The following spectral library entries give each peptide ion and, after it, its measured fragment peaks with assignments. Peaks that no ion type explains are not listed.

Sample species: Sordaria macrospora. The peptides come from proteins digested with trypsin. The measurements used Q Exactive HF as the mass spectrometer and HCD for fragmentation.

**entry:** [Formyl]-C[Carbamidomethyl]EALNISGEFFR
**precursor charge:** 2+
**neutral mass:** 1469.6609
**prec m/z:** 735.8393
#mass|abundance|assignment
102.056|0.11|imm E
120.081|0.08|imm F
175.119|0.16|y1
189.033|0.28|b1
200.139|0.03|internal-LN-28
228.135|0.09|internal-LN
290.081|0.15|a2
299.171|0.03|internal-ALN
305.163|0.03|y2-17
318.076|1.00|b2
322.188|0.05|y2
361.116|0.04|a3
371.102|0.08|b3-18
389.113|0.77|b3
469.254|0.12|y3
502.199|0.16|b4
655.322|0.16|y5
729.322|0.04|b6
742.355|0.65|y6
855.436|0.24|y7
952.456|0.04|y8-17
969.481|0.48|y8
1082.561|0.17|y9
1153.605|0.04|y10
Chance of being right: 90%

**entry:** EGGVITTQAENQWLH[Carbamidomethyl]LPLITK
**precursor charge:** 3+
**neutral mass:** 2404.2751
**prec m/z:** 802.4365
#mass|abundance|assignment
169.061|0.64|b2-18
187.071|0.08|b2
187.143|0.07|internal-IT-28
211.144|0.09|internal-LP
214.118|0.22|internal-GGV
215.139|0.22|internal-IT
226.083|0.22|b3-18
230.114|0.28|internal-TQ
230.149|0.08|y2-18
243.109|0.06|internal-NQ
244.093|0.91|b3
248.162|0.84|y2
270.181|0.06|internal-GVI
301.149|0.09|internal-TQA
308.170|0.09|internal-LH[Carbamidomethyl]
315.168|0.91|a4
324.228|0.12|internal-LPL
325.150|0.49|b4-18
331.161|0.06|internal-TTQ
343.162|0.65|b4
361.244|0.29|y3
402.199|0.10|internal-TTQA
428.252|0.10|a5
456.245|0.06|b5
474.326|0.06|y4
539.281|0.08|b6-18
571.384|1.00|y5
684.462|0.26|y6
810.457|0.05|y13(2+)
878.542|0.32|y7
924.998|0.05|y15(2+)
991.627|0.12|y8
1177.694|0.10|y9
1178.703|0.10|y9+i
1419.802|0.25|y11
1531.835|0.06|y12-17
1548.848|0.19|y12
1619.865|0.25|y13
Chance of being right: 90%